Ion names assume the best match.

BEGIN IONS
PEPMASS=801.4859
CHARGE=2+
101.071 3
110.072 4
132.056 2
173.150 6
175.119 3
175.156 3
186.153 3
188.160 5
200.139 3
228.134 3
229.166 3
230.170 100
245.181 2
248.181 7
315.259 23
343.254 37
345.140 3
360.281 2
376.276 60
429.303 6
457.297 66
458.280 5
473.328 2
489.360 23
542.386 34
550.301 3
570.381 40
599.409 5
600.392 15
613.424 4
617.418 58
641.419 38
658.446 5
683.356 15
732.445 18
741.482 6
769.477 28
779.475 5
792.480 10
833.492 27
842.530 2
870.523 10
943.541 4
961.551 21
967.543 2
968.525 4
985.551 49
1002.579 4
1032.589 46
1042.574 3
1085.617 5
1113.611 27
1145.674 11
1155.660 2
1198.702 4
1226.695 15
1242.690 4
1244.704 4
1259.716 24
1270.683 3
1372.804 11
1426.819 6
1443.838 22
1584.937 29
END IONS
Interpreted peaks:
376.276: y1
489.360: y2
617.418: y3
732.445: y4
833.492: y5
961.551: y6
1032.589: y7
1145.674: y8
1259.716: y9
343.254: b1
457.297: b2
570.381: b3
641.419: b4
769.477: b5
870.523: b6
985.551: b7
1113.611: b8
1226.695: b9
599.409: y3-18
600.392: y3-17
943.541: y6-18
1242.690: y9-17
967.543: b7-18
968.525: b7-17
315.259: a1
429.303: a2
542.386: a3
613.424: a4
741.482: a5
842.530: a6
1085.617: a8
1198.702: a9
792.480: precursor-18^2
200.139: internal-NI-28
228.134: internal-NI
345.140: internal-QTD
101.071: immonium Q
230.170: intact tag
Sequence: [+229.1629]-LNIAQTDQIK[+229.1629] (prob. 99%)
Chemical formula: C65[13C]8H126N16[15N]2O21
Theoretical neutral mass: 1600.9554 Da
Precursor error: +1.2 ppm
Bond coverage: 9 of 9
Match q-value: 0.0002

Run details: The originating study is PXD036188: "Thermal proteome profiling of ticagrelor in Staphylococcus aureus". Sample organism: Staphylococcus aureus. Sample conditions: tmt mix: ticagrelor doses and temperatures (2D thermal proteome profiling). For digestion, trypsin was used. The experiment used Q Exactive as its mass spectrometer.